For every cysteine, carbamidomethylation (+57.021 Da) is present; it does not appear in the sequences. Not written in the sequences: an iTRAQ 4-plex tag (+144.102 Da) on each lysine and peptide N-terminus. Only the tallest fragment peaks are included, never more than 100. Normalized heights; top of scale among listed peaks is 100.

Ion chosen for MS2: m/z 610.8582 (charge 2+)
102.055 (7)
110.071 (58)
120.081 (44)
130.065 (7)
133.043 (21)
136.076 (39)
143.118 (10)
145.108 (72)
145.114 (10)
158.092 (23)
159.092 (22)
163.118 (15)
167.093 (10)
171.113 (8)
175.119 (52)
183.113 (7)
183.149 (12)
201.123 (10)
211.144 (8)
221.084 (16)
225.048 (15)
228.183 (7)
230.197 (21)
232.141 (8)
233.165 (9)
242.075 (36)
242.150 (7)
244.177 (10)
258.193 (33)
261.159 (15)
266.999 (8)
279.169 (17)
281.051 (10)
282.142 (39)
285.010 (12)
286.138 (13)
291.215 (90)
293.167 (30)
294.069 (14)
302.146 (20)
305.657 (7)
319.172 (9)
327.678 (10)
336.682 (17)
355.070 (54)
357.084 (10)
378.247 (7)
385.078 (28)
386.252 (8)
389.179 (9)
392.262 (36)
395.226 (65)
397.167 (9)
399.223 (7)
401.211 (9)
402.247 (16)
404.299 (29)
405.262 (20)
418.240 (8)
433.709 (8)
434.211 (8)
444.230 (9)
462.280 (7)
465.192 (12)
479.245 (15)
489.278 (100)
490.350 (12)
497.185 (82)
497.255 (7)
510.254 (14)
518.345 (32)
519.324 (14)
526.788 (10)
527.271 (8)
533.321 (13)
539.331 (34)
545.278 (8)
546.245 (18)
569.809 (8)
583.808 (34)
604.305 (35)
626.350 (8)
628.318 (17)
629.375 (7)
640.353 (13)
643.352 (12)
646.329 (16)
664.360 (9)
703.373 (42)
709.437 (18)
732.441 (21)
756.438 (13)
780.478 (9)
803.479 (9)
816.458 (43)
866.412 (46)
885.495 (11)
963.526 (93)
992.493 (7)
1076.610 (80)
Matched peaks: y1 +R at 175.119; y2 +G at 232.141; y3 +S at 319.172; y4 +V at 418.240; y5 +A at 489.278; y6 +D at 604.305; y7 +V at 703.373; y8 +L at 816.458; y9 +F at 963.526; b1 +I at 258.193; b2 +F at 405.262; b3 +L at 518.345; b5 +VD at 732.441; b6 +A at 803.479; y1-NH3 at 158.092; y3-NH3 at 302.146; y4-NH3 at 401.211; a1 at 230.197; a3 at 490.350; int(VDA) at 286.138; int(LVDA) at 399.223; Imm-F at 120.081; tag ion at 145.108
Candidate: IFLVDAVSGR - secure, 99%
Chemical formula: C53[13C]3H93N14[15N]O15 | Matched intensity: 33% | Bonds covered: 9 of 9 | From protein: Meckelin (Tmem67, Q8BR76) | Protein positions: 439-448 | Protein's organism: Mus musculus | Order taken from the database: none

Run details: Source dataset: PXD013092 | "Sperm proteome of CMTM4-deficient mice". The sample was taken from Mus musculus. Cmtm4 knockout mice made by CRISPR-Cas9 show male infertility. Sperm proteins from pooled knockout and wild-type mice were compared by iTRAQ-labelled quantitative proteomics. Protease used: trypsin. Tandem mass spectra were obtained on Q Exactive.